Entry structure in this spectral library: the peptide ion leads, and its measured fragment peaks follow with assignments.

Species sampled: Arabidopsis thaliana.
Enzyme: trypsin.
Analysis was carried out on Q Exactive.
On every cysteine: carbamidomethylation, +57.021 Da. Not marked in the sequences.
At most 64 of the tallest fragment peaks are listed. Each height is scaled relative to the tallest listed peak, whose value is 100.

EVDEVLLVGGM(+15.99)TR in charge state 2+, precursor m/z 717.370
326.137: 22 b3-H2O
344.141: 34 b3
416.230: 8
455.159: 20
457.231: 11 internal-DEVL
473.223: 48
480.227: 14 y4
526.247: 9
537.247: 84 y5
544.260: 10
554.243: 18 b5-H2O
556.305: 4
572.322: 39
586.275: 10
636.315: 77 y6
640.316: 4
657.350: 4
667.330: 11 b6-H2O
669.388: 6
673.403: 2
685.409: 47
698.862: 15
749.399: 79 y7
770.449: 3
798.491: 80
862.482: 100 y8
897.553: 20 y9-CH4SO
961.549: 24 y9
996.553: 21
1026.594: 11 y10-CH4SO
1067.582: 10
1090.586: 8 y10
1138.620: 17
1141.620: 33 y11-CH4SO
1205.618: 31 y11
Confidence in the match: secure